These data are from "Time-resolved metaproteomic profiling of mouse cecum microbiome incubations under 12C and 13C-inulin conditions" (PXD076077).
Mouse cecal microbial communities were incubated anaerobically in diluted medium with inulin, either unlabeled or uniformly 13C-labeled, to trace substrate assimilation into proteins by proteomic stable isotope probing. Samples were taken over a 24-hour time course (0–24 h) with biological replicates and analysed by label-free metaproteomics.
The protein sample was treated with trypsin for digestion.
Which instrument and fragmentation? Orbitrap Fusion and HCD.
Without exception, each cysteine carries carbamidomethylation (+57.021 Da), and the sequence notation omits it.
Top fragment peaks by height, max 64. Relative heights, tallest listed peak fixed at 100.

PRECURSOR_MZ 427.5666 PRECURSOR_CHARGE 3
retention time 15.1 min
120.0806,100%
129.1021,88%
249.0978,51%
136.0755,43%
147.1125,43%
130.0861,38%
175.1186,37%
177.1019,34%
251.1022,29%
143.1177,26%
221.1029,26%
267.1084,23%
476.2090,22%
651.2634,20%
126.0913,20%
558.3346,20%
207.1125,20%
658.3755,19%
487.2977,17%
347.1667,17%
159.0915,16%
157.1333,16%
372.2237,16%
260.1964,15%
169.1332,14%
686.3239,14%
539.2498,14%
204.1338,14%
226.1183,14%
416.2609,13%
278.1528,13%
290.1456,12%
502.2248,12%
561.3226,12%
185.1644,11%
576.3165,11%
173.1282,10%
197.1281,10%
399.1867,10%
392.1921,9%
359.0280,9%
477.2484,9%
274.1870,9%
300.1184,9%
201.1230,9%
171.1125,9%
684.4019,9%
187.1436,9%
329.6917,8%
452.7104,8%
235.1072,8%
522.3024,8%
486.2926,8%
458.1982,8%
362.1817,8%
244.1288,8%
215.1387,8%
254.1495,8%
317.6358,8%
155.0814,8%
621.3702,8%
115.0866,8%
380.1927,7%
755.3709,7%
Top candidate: EHIDKPSDVLK - secure, 99%
Monoisotopic mass: 1279.6772 Da | Mass error: +0.6 ppm | Matched intensity: 30% | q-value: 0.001 | Precursor neutral mass: 1279.678 Da
Marked peaks: 129.1021 (y1-H2O), 130.0861 (y1-NH3), 147.1125 (y1), 249.0978 (b2-H2O), 260.1964 (y2), 267.1084 (b2), 300.1184 (internal-PSD), 329.6917 (y6^2), 362.1817 (b3-H2O), 380.1927 (b3), 399.1867 (internal-PSDV), 452.7104 (b8-H2O^2), 561.3226 (y5), 658.3755 (y6)